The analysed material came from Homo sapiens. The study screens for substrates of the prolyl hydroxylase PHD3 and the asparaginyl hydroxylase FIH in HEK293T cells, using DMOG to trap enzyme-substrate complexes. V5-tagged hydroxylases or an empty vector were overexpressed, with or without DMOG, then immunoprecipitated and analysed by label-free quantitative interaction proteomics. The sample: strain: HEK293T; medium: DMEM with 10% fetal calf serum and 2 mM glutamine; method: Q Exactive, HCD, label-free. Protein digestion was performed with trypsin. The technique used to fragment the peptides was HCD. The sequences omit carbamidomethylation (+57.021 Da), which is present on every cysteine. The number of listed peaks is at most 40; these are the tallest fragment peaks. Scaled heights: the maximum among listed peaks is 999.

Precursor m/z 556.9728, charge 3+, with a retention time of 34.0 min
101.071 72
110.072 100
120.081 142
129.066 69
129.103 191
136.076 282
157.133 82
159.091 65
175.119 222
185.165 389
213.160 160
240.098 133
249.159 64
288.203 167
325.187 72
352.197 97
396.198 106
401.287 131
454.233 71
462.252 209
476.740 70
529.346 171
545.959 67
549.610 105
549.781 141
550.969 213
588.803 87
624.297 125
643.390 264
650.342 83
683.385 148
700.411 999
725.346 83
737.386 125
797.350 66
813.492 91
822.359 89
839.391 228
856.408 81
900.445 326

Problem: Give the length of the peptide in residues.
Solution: 14 residues long.

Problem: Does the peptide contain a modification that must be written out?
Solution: The answer is no.

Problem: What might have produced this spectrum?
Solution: QQIKEDNIGNQLLR 99%

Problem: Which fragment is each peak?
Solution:
y6	700.411
y5	643.390
b7-NH3	839.391
y1	175.119
precursor-H2O+++	550.969
y4	529.346
y2	288.203
y6-NH3	683.385
b2-NH3	240.098
y3	401.287
b3-H2O	352.197
y7	813.492
b6-NH3	725.346
b7	856.408
a1	101.071
b8-NH3++	476.740

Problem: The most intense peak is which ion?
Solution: Ion: y6. m/z: 700.411. Corresponds to the last 6 residues (GNQLLR), charge 1+.

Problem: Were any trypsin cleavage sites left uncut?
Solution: Number missed: 1, directly after K4.